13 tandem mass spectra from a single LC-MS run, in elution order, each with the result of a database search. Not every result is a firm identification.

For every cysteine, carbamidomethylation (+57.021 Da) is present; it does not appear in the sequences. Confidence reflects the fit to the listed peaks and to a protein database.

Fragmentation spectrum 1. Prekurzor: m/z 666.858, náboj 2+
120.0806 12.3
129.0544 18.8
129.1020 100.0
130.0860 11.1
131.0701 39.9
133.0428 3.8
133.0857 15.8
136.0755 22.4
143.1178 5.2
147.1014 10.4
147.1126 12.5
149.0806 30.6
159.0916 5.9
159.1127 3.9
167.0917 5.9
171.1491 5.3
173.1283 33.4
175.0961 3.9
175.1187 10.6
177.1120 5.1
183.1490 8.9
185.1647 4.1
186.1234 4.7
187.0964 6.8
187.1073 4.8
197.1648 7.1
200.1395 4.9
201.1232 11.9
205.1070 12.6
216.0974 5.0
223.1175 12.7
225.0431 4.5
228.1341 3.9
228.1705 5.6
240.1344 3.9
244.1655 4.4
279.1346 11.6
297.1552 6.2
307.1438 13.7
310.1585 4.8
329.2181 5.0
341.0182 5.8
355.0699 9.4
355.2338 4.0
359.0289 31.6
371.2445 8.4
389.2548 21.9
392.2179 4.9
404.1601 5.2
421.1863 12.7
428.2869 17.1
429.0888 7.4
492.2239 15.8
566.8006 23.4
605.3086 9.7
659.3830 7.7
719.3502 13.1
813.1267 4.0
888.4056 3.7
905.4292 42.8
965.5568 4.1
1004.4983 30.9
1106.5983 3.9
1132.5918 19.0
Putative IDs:
- TVKVWNLANCK [99%]
What each peak is:
- 129.10: y1-H2O
- 130.09: y1-NH3
- 133.04: immonium C(cam)
- 147.11: y1
- 159.09: immonium W
- 173.13: a2
- 201.12: b2
- 307.14: y2
- 329.22: b3
- 404.16: y3-NH3
- 421.19: y3
- 428.29: b4
- 492.22: y4
- 566.80: y9^2
- 605.31: y5
- 719.35: y6
- 888.41: y7-NH3
- 905.43: y7
- 1004.50: y8
- 1132.59: y9

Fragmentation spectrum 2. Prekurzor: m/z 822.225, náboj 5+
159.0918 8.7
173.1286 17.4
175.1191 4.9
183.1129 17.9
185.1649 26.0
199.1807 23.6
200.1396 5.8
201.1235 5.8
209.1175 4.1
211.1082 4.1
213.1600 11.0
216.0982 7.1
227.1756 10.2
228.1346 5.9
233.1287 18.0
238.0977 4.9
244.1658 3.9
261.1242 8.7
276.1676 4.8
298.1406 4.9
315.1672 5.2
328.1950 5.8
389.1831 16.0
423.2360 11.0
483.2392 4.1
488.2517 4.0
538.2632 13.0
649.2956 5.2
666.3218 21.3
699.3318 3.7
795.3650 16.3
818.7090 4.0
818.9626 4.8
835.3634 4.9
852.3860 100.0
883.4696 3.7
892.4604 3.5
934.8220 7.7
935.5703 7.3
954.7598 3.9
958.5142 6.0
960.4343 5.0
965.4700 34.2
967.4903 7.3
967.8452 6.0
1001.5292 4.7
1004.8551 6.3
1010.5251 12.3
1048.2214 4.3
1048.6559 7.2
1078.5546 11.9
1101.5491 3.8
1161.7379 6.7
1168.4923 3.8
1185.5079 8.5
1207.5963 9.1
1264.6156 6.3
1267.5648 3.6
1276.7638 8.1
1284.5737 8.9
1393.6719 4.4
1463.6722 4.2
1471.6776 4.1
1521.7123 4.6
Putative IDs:
- LIENPRIVLLDCSLEYKKGESQTNVEIIGEQDFTR [99%]
What each peak is:
- 173.13: internal-SL-CO
- 175.12: y1
- 183.11: internal-SL-H2O
- 185.16: internal-IV-CO
- 199.18: a2
- 201.12: internal-SL
- 213.16: internal-IV
- 216.10: internal-SQ
- 227.18: b2
- 261.12: y4-NH3^2
- 276.17: y2
- 315.17: internal-KGE
- 389.18: y6-H2O^2
- 423.24: y3
- 483.24: y8^2
- 538.26: y4
- 649.30: y5-NH3
- 666.32: y5
- 795.37: y6
- 818.96: b14^2
- 835.36: y7-NH3
- 852.39: y7
- 935.57: b8
- 965.47: y8
- 1010.53: b26^3
- 1048.22: b27^3
- 1048.66: b9
- 1078.55: y9
- 1161.74: b10
- 1207.60: y10
- 1276.76: b11
- 1521.71: y26-NH3^2

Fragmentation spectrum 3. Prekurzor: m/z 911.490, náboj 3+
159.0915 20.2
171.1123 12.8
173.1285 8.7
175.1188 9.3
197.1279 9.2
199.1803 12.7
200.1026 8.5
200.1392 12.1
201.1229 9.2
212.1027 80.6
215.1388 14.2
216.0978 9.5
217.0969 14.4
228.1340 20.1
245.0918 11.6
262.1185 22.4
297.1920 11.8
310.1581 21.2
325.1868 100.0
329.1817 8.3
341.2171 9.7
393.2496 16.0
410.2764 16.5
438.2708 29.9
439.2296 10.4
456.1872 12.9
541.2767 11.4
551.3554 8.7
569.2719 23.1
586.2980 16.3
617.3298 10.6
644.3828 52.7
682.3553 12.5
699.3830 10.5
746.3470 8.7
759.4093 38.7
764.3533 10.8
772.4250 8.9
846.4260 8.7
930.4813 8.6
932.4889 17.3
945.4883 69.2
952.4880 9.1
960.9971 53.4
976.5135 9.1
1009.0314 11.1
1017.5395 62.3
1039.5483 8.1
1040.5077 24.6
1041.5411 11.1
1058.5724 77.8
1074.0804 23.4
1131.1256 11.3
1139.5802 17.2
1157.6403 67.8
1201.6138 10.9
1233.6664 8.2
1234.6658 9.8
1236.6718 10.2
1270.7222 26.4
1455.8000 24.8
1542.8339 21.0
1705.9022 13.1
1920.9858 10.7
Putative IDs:
- FNPNLILGGTYSGQIVLWDNRVQK [99%]
What each peak is:
- 159.09: immonium W
- 171.11: internal-LG
- 200.14: internal-NL-CO
- 212.10: internal-NP
- 216.10: internal-GGT
- 228.13: internal-NL
- 245.09: b2-NH3
- 262.12: b2
- 325.19: internal-PNL
- 329.18: internal-LGGT
- 341.22: internal-NLI
- 438.27: internal-PNLI
- 439.23: internal-NPNL
- 456.19: b4-NH3
- 551.36: internal-PNLIL
- 569.27: b5-NH3
- 586.30: b5
- 644.38: y5
- 682.36: b6-NH3
- 699.38: b6
- 759.41: y6
- 932.49: y16^2
- 945.49: y7
- 952.49: y17-NH3^2
- 961.00: y17^2
- 1009.03: y18-NH3^2
- 1017.54: y18^2
- 1041.54: y8-NH3
- 1058.57: y8
- 1074.08: y19^2
- 1157.64: y9
- 1270.72: y10
- 1455.80: y12
- 1542.83: y13
- 1705.90: y14
- 1920.99: y17

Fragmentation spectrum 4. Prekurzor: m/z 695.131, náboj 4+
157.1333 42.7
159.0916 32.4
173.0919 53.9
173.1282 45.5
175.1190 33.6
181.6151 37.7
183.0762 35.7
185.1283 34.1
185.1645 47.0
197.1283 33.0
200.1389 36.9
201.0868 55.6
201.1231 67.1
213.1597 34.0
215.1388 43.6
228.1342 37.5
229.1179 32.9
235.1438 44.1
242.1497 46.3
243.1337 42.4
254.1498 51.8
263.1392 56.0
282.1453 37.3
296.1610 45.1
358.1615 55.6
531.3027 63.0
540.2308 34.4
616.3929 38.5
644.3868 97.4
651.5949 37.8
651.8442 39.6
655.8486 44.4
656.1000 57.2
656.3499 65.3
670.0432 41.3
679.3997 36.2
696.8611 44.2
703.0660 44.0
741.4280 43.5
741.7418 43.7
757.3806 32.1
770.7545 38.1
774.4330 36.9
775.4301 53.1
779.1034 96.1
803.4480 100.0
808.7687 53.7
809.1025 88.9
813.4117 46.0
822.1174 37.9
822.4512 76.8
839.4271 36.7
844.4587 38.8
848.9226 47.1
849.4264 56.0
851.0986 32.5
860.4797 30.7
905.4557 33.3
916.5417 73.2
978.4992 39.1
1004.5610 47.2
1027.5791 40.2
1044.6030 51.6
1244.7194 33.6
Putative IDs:
- EALEDIVGHLQSQLSIQLDVKDKAK [90%]
What each peak is:
- 173.09: a2
- 183.08: b2-H2O
- 197.13: y5^3
- 200.14: y2-H2O
- 201.09: b2
- 201.12: y2-NH3
- 296.16: b3-H2O
- 358.16: internal-LED
- 540.23: b5-H2O
- 670.04: y18^3
- 679.40: y12^2
- 703.07: y19^3
- 779.10: y21^3
- 822.12: y22^3
- 822.45: y22^3 13C
- 916.54: y8
- 1004.56: y18^2
- 1027.58: y9-NH3
- 1044.60: y9
- 1244.72: y11

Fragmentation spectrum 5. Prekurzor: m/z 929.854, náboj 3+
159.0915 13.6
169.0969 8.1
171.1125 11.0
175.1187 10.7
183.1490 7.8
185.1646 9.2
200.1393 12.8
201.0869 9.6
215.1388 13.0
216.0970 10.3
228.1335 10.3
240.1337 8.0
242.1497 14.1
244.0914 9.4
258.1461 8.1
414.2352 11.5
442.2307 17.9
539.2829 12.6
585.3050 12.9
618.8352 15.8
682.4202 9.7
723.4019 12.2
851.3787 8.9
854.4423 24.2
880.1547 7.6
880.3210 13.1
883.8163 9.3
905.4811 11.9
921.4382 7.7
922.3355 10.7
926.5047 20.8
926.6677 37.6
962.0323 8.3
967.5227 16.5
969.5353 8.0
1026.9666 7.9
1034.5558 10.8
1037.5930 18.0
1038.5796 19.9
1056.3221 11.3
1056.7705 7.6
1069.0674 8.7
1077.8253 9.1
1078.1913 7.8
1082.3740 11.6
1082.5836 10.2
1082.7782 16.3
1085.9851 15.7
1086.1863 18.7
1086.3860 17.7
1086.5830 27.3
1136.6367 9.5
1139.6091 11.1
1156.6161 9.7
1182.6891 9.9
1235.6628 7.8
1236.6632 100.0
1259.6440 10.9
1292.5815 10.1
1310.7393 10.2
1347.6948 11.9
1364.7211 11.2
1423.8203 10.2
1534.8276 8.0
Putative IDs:
- GGKGGLIVNISSVAGLQPTAIMAIYSAAK [90%]
What each peak is:
- 200.14: y2-H2O
- 228.13: internal-GGL
- 240.13: internal-SVA-H2O
- 242.15: internal-AGL
- 258.15: internal-SVA
- 414.24: internal-VNIS
- 539.28: y5
- 585.31: internal-PTAIMA
- 618.84: y12^2
- 682.42: b8
- 723.40: y7
- 854.44: y8
- 967.52: y9
- 1139.61: y11
- 1182.69: b13
- 1236.66: y12
- 1310.74: b15
- 1347.69: y13-NH3
- 1364.72: y13
- 1423.82: b16
- 1534.83: y15

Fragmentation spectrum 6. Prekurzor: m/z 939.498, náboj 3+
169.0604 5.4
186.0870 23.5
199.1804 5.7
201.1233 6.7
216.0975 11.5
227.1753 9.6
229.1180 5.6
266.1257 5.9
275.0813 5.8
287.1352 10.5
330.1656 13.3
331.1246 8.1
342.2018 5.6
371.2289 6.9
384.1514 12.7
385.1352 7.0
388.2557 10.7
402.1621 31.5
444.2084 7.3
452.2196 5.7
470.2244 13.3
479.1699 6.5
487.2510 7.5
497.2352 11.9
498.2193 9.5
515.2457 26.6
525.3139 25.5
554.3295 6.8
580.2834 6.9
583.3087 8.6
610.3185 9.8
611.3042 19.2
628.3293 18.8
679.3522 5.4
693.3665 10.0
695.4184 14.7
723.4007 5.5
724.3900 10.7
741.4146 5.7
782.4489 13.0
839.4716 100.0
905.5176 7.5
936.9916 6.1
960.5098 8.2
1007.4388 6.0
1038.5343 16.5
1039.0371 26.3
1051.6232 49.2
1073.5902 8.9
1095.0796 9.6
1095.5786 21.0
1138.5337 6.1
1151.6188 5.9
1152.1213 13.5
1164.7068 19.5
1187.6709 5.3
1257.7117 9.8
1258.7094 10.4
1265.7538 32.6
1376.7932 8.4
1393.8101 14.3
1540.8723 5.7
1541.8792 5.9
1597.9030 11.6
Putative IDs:
- ANTDILLGFNCGFQTLLVGSGIHQLK [99%]
What each peak is:
- 169.06: b2-NH3
- 186.09: b2
- 199.18: internal-IL-CO
- 201.12: internal-DI-CO
- 216.10: internal-NT
- 227.18: internal-IL
- 229.12: internal-DI
- 266.13: internal-HQ
- 275.08: internal-NC
- 287.14: b3
- 330.17: internal-TDI
- 331.12: internal-NTD
- 342.20: internal-DIL
- 371.23: y3-NH3
- 384.15: b4-H2O
- 385.14: b4-NH3
- 388.26: y3
- 402.16: b4
- 444.21: internal-NTDI
- 479.17: internal-GFNC
- 487.25: a5
- 497.24: b5-H2O
- 498.22: b5-NH3
- 515.25: b5
- 525.31: y4
- 610.32: b6-H2O
- 611.30: b6-NH3
- 628.33: b6
- 695.42: y6
- 723.40: b7-H2O
- 724.39: b7-NH3
- 741.41: b7
- 782.45: y7
- 839.47: y8
- 1038.53: y19^2
- 1039.04: y19^2 13C
- 1051.62: y10
- 1095.08: y20^2
- 1095.58: y20^2 13C
- 1151.62: y21^2
- 1152.12: y21^2 13C
- 1164.71: y11
- 1265.75: y12
- 1376.79: y13-NH3
- 1393.81: y13
- 1540.87: y14
- 1541.88: y14 13C
- 1597.90: y15

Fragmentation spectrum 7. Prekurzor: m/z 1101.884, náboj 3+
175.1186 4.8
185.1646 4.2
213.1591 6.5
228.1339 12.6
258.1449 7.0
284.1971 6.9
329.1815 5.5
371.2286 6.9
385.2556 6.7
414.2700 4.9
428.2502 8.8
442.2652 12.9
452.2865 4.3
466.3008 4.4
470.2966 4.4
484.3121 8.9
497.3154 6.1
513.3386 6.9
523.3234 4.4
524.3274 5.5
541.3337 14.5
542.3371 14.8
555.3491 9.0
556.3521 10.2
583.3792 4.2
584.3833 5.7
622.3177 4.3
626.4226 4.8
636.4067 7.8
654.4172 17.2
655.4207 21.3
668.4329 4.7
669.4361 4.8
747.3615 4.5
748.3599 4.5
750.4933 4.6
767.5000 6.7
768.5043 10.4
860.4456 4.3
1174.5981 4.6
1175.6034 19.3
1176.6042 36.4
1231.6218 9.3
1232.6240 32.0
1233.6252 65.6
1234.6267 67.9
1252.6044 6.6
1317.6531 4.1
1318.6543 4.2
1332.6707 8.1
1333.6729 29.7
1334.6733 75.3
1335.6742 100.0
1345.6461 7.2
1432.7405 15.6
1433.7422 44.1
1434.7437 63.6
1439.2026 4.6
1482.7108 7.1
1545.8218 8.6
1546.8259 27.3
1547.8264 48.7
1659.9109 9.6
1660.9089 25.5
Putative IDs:
- LNLSSVTEESSFQAFLRTAELAGTEFQAEK [60%]
What each peak is:
- 228.13: b2
- 258.14: y2-H2O
- 329.18: y3-H2O
- 428.25: b4
- 622.32: y5
- 1332.67: b25-H2O^2
- 1345.65: y24^2

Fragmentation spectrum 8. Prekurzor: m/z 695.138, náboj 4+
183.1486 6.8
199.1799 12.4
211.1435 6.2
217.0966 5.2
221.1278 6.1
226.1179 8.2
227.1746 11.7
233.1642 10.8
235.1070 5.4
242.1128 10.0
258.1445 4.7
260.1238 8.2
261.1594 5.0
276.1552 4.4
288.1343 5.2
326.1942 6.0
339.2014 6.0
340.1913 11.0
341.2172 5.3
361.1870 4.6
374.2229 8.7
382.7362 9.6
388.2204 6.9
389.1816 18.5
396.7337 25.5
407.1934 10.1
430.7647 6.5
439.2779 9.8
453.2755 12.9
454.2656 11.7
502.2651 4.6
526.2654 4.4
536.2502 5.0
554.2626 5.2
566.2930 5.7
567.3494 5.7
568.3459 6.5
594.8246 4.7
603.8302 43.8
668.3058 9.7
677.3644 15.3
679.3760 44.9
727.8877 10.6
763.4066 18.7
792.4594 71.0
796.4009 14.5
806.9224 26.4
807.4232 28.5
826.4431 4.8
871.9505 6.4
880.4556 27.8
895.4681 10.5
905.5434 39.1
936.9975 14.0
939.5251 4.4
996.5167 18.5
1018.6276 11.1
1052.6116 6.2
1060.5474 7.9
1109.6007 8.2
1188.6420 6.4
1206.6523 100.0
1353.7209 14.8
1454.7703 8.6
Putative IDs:
- LPKDPQILLFSATFPLTVKNFMEK [99%]
What each peak is:
- 183.15: a2
- 199.18: internal-IL-CO
- 211.14: b2
- 217.10: internal-FS-H2O
- 226.12: internal-PQ
- 227.17: internal-IL
- 233.16: internal-LF-CO
- 235.11: internal-FS
- 242.11: internal-SAT-H2O
- 258.14: y2-H2O
- 260.12: internal-SAT
- 261.16: internal-LF
- 276.16: y2
- 339.20: internal-PQI
- 340.19: b6^2
- 388.22: b7-NH3^2
- 389.18: y3-H2O
- 396.73: b7^2
- 407.19: y3
- 453.28: b8^2
- 454.27: b4
- 536.25: y4-H2O
- 554.26: y4
- 566.29: internal-PKDPQ
- 594.82: y10-H2O^2
- 603.83: y10^2
- 668.31: y5
- 677.36: y11^2
- 679.38: b6
- 727.89: y12^2
- 763.41: y13^2
- 792.46: b7
- 796.40: y6
- 806.92: y14^2
- 807.42: y14^2 13C
- 871.95: y15-NH3^2
- 880.46: y15^2
- 895.47: y7
- 905.54: b8
- 937.00: y16^2
- 996.52: y8
- 1018.63: b9
- 1109.60: y9
- 1188.64: y10-H2O
- 1206.65: y10
- 1353.72: y11
- 1454.77: y12

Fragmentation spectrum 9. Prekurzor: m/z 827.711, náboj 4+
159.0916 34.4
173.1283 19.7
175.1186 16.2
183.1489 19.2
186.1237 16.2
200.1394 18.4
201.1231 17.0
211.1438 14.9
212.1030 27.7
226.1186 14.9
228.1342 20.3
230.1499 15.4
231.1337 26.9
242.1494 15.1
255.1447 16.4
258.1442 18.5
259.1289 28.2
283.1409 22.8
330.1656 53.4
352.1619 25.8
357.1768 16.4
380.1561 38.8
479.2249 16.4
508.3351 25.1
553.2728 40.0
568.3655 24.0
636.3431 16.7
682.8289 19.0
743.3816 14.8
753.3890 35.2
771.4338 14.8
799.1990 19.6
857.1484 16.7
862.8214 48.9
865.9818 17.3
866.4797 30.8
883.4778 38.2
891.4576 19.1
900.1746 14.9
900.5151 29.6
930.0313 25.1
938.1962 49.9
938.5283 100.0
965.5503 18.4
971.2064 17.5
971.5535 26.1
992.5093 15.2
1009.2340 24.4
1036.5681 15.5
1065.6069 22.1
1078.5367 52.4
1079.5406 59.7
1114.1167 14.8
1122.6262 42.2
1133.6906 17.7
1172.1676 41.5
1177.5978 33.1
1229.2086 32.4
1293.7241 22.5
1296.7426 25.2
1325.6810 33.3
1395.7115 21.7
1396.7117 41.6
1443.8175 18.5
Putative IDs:
- GGPANVNLELVNSLAKQIQTVRLQFSQLNR [90%]
What each peak is:
- 175.12: y1
- 212.10: b3
- 226.12: internal-GPA
- 255.14: a4
- 283.14: b4
- 357.18: internal-NLE
- 380.16: b5-NH3
- 479.22: b6-NH3
- 799.20: y28^4
- 865.98: y14^2
- 866.48: y14^2 13C
- 900.17: y23^3
- 900.52: y23^3 13C
- 930.03: y15^2
- 938.20: y24^3
- 938.53: y24^3 13C
- 965.55: y16^2
- 971.21: y25^3
- 1009.23: y26^3
- 1065.61: y18^2
- 1114.12: y19-NH3^2
- 1122.63: y19^2
- 1172.17: y20^2

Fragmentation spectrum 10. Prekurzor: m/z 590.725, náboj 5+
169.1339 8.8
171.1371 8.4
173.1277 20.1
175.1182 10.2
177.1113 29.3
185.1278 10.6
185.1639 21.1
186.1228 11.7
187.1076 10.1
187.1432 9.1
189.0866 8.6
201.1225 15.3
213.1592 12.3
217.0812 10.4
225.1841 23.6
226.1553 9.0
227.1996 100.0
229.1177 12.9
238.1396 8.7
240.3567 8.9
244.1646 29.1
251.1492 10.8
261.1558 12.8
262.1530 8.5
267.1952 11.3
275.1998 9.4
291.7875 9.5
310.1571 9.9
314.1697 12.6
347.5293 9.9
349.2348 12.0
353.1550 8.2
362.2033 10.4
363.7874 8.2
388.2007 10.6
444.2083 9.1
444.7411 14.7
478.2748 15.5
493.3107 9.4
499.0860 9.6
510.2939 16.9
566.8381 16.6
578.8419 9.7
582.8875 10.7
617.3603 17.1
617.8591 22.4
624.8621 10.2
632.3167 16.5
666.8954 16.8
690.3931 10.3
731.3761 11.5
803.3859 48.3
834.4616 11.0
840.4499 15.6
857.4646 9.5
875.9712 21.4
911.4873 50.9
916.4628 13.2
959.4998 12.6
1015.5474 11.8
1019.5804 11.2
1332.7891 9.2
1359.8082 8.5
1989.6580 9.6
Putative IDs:
- STGDSKNLIVIAADTMVTLGKEIYGKPK [90%]
What each peak is:
- 189.09: b2
- 226.16: y2-H2O
- 244.16: y2
- 510.29: y9^2
- 566.84: y10^2
- 617.36: y11^2
- 617.86: y11^2 13C
- 666.90: y12^2
- 803.39: b8
- 834.46: y7
- 840.45: y15^2
- 875.97: y16^2
- 911.49: y17^2
- 916.46: b9
- 1015.55: b10
- 1019.58: y9
- 1332.79: y12

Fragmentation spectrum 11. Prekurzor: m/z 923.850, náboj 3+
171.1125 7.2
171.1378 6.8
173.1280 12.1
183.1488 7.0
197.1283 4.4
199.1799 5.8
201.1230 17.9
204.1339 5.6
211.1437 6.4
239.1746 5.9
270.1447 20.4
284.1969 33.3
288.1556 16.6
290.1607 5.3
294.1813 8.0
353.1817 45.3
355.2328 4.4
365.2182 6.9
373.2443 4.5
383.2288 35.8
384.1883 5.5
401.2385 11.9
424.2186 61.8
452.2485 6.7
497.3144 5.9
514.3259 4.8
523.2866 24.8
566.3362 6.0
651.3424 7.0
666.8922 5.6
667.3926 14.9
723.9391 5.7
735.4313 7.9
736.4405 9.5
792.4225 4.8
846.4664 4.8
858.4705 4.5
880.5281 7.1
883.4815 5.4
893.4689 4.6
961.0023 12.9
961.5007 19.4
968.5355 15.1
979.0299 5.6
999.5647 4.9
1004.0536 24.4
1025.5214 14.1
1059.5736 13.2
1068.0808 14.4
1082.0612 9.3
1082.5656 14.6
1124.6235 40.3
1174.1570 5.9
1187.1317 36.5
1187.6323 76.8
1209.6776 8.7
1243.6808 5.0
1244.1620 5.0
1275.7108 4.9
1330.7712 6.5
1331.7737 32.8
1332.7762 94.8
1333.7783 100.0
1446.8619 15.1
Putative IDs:
- GIILPLLEGGDCTLREAIIFGSVVAR [90%]
What each peak is:
- 171.11: b2
- 284.20: b3
- 846.47: y15^2
- 961.00: y18^2
- 961.50: y18^2 13C
- 1025.52: y19^2
- 1082.06: y20^2
- 1082.57: y20^2 13C
- 1187.13: y22^2
- 1187.63: y22^2 13C
- 1243.68: y23^2

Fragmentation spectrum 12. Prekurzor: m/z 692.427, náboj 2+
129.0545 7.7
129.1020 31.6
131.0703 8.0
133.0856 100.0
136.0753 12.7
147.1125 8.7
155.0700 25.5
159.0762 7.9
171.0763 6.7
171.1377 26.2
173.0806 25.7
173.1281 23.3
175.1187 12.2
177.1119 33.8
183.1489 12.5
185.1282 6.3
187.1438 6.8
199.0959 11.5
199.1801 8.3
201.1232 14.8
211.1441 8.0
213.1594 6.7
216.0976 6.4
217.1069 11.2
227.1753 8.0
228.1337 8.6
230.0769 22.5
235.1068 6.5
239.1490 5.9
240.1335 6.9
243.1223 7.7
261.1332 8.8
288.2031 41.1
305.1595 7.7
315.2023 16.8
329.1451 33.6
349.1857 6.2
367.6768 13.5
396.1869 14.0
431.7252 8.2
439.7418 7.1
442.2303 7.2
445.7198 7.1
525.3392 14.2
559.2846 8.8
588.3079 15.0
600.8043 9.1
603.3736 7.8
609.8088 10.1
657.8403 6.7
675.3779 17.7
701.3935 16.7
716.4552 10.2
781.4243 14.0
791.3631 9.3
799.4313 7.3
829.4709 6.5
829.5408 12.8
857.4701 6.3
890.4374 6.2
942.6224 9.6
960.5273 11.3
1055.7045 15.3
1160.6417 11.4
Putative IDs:
- NDVLLLLIELTK [90%]
What each peak is:
- 129.10: y1-H2O
- 147.11: y1
- 230.08: b2
- 329.15: b3
- 442.23: b4
- 603.37: y5
- 716.46: y6
- 829.54: y7
- 942.62: y8
- 1055.70: y9

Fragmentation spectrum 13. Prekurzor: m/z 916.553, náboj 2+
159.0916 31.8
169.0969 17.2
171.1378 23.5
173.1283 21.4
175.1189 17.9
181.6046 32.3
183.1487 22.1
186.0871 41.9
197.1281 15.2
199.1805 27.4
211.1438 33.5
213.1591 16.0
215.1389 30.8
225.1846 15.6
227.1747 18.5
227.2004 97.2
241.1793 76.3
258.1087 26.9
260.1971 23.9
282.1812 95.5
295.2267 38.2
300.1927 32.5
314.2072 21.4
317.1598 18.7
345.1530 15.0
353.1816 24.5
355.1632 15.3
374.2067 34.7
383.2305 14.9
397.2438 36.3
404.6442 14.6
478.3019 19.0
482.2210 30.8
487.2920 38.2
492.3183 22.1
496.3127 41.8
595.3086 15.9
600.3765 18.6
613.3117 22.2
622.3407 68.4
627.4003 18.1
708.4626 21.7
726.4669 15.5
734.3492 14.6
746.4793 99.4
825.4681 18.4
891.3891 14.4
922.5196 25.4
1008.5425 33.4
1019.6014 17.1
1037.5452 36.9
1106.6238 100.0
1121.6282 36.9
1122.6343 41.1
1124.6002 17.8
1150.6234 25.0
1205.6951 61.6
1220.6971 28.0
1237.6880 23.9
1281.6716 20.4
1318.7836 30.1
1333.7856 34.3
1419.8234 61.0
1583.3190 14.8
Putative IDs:
- VSLITLVSCLPLYIIK [99%]
What each peak is:
- 169.10: b2-H2O
- 260.20: y2
- 282.18: b3-H2O
- 300.19: b3
- 314.21: internal-SLI
- 374.21: internal-PLY
- 487.29: internal-LPLY
- 496.31: b5-H2O
- 600.38: internal-PLYII
- 627.40: b6
- 708.46: b7-H2O
- 726.47: b7
- 746.48: y6
- 1019.60: y8
- 1106.62: y9
- 1205.70: y10
- 1318.78: y11
- 1419.82: y12

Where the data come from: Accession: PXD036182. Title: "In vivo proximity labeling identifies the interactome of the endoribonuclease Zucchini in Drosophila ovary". Organism of origin: Drosophila melanogaster. Sample conditions: material: ovary; genotype: transgenic Zucchini-TurboID; treatment: bait: Zucchini-TurboID; extract: streptavidin-enriched biotinylated peptides. Peptides were generated by digestion with trypsin. The instrument in this experiment was Orbitrap Eclipse; ions were fragmented by HCD.